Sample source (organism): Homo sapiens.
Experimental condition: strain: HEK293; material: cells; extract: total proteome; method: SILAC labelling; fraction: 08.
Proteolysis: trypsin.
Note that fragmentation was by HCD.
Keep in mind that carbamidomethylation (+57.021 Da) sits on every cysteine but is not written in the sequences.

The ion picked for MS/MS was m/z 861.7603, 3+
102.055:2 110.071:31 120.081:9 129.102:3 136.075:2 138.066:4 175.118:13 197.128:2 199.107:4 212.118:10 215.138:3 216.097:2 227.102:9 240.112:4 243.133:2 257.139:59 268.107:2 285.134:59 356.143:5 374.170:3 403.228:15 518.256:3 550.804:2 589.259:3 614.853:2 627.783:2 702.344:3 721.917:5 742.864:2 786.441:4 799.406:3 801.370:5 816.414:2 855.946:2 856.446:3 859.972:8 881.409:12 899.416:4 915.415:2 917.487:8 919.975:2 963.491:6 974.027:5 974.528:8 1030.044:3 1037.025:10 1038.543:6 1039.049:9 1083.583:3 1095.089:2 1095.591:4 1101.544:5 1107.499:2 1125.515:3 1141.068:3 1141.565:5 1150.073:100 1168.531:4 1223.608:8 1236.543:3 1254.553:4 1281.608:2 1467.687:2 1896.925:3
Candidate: HFPEFSQILWIGGRNPGEDVER
Probability correct: 99%
Mods: none; Elemental formula: C117H171N33O34; Calculated mass: 2582.2666 Da; Precursor mass error: -2.9 ppm; Protein's organism: Homo sapiens; Observed mass: 2582.259 Da
Annotation:
102.055 2 E immonium
110.071 31 H immonium
120.081 9 F immonium
129.102 3 ?
136.075 2 ?
138.066 4 ?
175.118 13 y1
197.128 2 ?
199.107 4 int(PE-CO)
212.118 10 ?
215.138 3 ?
216.097 2 int(SQ)
227.102 9 int(PE)
240.112 4 ?
243.133 2 ?
257.139 59 a2
268.107 2 ?
285.134 59 b2
356.143 5 ?
374.170 3 int(FPE)
403.228 15 y3
518.256 3 y4
550.804 2 ?
589.259 3 int(PEFSQ)
614.853 2 ?
627.783 2 ?
702.344 3 int(PEFSQI)
721.917 5 ?
742.864 2 y13²⁺
786.441 4 ?
799.406 3 y14²⁺
801.370 5 y7
816.414 2 ?
855.946 2 y15²⁺
856.446 3 y15²⁺ 13C
859.972 8 ?
881.409 12 ?
899.416 4 ?
915.415 2 y8
917.487 8 ?
919.975 2 y16²⁺
963.491 6 y17²⁺
974.027 5 ?
974.528 8 ?
1030.044 3 ?
1037.025 10 y18²⁺
1038.543 6 ?
1039.049 9 ?
1083.583 3 ?
1095.089 2 ?
1095.591 4 ?
1101.544 5 y19²⁺
1107.499 2 ?
1125.515 3 ?
1141.068 3 y20-H2O²⁺
1141.565 5 y20-NH3²⁺
1150.073 100 y20²⁺
1168.531 4 y11-NH3
1223.608 8 y21²⁺
1236.543 3 ?
1254.553 4 ?
1281.608 2 y12-NH3
1467.687 2 y13-NH3
1896.925 3 ?